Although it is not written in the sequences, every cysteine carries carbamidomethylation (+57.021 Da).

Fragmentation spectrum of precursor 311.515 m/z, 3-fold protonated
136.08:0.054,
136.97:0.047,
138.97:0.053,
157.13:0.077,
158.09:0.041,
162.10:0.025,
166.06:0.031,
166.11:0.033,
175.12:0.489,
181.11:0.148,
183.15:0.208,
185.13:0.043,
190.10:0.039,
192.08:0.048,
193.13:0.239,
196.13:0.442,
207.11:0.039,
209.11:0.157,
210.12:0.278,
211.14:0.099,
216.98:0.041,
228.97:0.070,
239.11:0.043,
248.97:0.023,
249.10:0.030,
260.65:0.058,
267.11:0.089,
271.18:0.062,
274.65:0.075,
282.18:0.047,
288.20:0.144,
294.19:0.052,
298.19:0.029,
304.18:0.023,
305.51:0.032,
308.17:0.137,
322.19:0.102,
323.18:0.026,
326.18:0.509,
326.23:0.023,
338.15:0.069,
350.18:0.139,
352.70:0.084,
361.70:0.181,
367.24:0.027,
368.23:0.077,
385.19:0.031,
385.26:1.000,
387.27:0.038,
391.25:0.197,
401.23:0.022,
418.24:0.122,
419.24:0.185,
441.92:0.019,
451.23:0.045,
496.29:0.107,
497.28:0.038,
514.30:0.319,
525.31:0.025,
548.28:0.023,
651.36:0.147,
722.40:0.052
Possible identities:
* PLAHEPIR 99%
PTMs: none | Molecular formula: C42H69N13O11 | Monoisotopic mass: 931.5240 Da | Share of listed intensity explained: 78% | Bonds covered: 7 of 7 | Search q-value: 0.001 | Neutral mass: 931.523 Da | Cleavage: one end was not made by the enzyme | Stretches of unproven order: none
Ion assignments: LA-CO internal = 157.13, y1-NH3 = 158.09, y1 = 175.12, AH-CO internal = 181.11, a2 = 183.15, LA internal = 185.13, y3^2+ = 193.13, AH internal = 209.11, b4^2+ = 210.12, b2 = 211.14, HE-CO internal = 239.11, HE-H2O internal = 249.10, HE internal = 267.11, y2-NH3 = 271.18, b5^2+ = 274.65, b3 = 282.18, y2 = 288.20, p-H2O^3+ = 305.51, LAH internal = 322.19, y5^2+ = 326.18, AHE internal = 338.15, y6-H2O^2+ = 352.70, y6^2+ = 361.70, y3-H2O = 367.24, y3-NH3 = 368.23, y3 = 385.26, a4 = 391.25, b4-H2O = 401.23, y7^2+ = 418.24, b4 = 419.24, LAHE internal = 451.23, y4-H2O = 496.29, y4 = 514.30, b5 = 548.28, y5 = 651.36, y6 = 722.40

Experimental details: enzyme=trypsin. The mass spectrometer used was Orbitrap Exploris 480, with HCD as the fragmentation method.